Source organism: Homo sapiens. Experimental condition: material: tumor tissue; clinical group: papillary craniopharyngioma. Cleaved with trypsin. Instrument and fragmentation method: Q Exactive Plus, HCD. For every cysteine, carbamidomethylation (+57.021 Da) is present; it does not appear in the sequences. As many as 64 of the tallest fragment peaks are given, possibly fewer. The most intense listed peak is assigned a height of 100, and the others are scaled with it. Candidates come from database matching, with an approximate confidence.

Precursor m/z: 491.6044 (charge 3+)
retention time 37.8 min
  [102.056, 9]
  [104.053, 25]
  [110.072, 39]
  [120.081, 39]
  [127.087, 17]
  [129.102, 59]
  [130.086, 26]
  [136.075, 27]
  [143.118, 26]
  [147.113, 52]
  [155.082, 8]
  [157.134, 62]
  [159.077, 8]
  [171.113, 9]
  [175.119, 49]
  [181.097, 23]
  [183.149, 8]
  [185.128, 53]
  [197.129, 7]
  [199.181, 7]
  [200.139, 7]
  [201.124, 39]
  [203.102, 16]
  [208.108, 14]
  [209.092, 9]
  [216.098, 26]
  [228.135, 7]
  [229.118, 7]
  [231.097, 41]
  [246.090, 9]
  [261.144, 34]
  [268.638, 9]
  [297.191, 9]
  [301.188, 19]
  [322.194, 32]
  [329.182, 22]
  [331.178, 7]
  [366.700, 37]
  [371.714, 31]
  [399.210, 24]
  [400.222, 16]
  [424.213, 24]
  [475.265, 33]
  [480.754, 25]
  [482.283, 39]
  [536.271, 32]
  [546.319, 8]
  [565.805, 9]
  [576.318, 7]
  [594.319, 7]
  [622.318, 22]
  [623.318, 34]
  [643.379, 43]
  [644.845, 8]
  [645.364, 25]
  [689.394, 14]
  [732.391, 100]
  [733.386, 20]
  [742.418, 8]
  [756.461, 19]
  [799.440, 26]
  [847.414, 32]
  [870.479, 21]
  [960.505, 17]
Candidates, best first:
1) IATGGIIDPVHSHR, 0.99
PTMs: none
Chemical formula: C64H105N21O19
Monoisotopic mass: 1471.7896 Da
Intensity explained: 39%
Cleavages seen: 10 of 13
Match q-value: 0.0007
Precursor neutral mass: 1471.791 Da
Ions assigned:
110.072 → immonium H
157.134 → a2
175.119 → y1
185.128 → b2
216.098 → int TGG
228.135 → int GGI
268.638 → y4(2+)
329.182 → int TGGI
366.700 → y6(2+)
399.210 → y3
400.222 → b5
424.213 → y7(2+)
480.754 → y8(2+)
536.271 → y4
565.805 → y10(2+)
594.319 → y11(2+)
644.845 → y12(2+)
732.391 → y6
847.414 → y7
960.505 → y8